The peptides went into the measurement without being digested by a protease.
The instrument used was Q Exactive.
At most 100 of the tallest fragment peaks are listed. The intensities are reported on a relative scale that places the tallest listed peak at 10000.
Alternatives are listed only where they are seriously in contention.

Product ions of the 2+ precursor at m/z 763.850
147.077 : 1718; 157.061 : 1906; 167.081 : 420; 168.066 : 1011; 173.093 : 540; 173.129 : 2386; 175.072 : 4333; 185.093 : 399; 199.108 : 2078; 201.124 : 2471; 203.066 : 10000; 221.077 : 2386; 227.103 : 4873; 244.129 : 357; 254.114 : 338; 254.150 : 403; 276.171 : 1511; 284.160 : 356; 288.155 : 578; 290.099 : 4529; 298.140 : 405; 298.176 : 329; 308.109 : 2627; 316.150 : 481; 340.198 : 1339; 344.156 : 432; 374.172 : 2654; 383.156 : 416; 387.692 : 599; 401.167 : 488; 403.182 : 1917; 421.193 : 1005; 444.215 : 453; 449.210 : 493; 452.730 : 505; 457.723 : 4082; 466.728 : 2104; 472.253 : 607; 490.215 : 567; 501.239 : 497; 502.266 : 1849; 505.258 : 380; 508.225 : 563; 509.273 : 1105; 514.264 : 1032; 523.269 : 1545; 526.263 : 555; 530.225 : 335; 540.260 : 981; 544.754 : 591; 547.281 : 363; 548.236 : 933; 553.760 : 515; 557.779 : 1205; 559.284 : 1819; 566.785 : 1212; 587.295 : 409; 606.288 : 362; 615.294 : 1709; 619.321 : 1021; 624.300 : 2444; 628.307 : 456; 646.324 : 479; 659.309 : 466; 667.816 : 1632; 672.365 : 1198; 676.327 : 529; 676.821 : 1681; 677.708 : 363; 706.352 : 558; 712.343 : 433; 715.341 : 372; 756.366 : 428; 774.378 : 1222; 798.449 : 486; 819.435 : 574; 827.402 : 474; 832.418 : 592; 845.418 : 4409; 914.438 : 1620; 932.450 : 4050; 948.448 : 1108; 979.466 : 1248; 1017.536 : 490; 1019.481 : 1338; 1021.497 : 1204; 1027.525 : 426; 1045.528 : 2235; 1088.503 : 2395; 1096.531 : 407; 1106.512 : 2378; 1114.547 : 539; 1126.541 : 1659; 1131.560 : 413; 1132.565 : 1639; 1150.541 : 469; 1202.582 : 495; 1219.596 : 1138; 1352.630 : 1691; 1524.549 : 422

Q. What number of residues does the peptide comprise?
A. Length: 15 residues.

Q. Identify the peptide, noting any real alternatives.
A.
1) SSPEFKGSQASLSDS, 99%

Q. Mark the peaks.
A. a2 = 147.077; b2-H2O = 157.061; internal-SP-H2O = 167.081; internal-SL-CO = 173.129; b2 = 175.072; internal-SP = 185.093; internal-PE-CO = 199.108; internal-SL = 201.124; y2-H2O = 203.066; y2 = 221.077; internal-PE = 227.103; a3 = 244.129; b3-H2O = 254.114; internal-FK = 276.171; internal-SLS = 288.155; y3-H2O = 290.099; internal-LSD-H2O = 298.140; y3 = 308.109; internal-LSD = 316.150; internal-GSQA = 344.156; internal-PEF = 374.172; b4-H2O = 383.156; b4 = 401.167; y4-H2O = 403.182; y4 = 421.193; y5-H2O = 490.215; b10-H2O^2+ = 501.239; internal-PEFK = 502.266; y5 = 508.225; b5-H2O = 530.225; b11-H2O^2+ = 544.754; b5 = 548.236; b11^2+ = 553.760; internal-PEFKG = 559.284; internal-PEFKGS = 646.324; b6-NH3 = 659.309; y13-H2O^2+ = 667.816; b6 = 676.327; y13^2+ = 676.821; b7-H2O = 715.341; b9 = 948.448; y10 = 979.466; b10 = 1019.481; b11-H2O = 1088.503; b11 = 1106.512; y11 = 1126.541; b12 = 1219.596; y13 = 1352.630